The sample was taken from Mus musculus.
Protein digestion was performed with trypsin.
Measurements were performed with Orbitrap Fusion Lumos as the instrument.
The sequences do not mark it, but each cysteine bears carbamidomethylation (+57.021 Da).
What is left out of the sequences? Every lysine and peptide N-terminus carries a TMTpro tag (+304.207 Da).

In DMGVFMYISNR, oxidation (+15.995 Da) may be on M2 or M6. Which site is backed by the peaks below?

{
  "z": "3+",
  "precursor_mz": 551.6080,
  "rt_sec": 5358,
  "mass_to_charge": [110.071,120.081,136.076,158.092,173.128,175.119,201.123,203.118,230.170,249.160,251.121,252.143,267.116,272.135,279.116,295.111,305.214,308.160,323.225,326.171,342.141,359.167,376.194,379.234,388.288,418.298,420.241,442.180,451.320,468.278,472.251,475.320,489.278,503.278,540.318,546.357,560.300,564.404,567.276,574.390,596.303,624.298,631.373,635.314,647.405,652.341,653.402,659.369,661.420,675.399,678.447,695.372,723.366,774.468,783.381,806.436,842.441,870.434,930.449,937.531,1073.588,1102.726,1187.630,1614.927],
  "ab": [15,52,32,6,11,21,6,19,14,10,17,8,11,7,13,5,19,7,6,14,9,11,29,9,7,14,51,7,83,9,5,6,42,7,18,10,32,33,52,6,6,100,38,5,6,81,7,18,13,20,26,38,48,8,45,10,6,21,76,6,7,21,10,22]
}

The site that agrees with b2 at 567.276, b3 at 624.298 and y7 at 930.449 is M2 and not M6. The modified residue is M2: DM[+15.9949]GVFMYISNR.

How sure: 0.99
Peak identities: {"120.081": "imm. F", "136.076": "imm. Y", "158.092": "y1-NH3", "173.128": "int(IS-CO)", "175.119": "y1", "201.123": "int(IS)", "251.121": "int(FM-CO)", "267.116": "int(MY-CO)", "272.135": "y2-NH3", "279.116": "int(FM)", "295.111": "int(MY)", "305.214": "intact tag", "359.167": "y3-NH3", "376.194": "y3", "420.241": "b1", "442.180": "int(FMY)", "472.251": "y4-NH3", "489.278": "y4", "503.278": "b2-CH4SO", "560.300": "b3-CH4SO", "567.276": "b2", "596.303": "a3", "624.298": "b3", "635.314": "y5-NH3", "652.341": "y5", "659.369": "b4-CH4SO", "695.372": "a4", "723.366": "b4", "783.381": "y6", "806.436": "b5-CH4SO", "842.441": "a5", "870.434": "b5", "930.449": "y7"}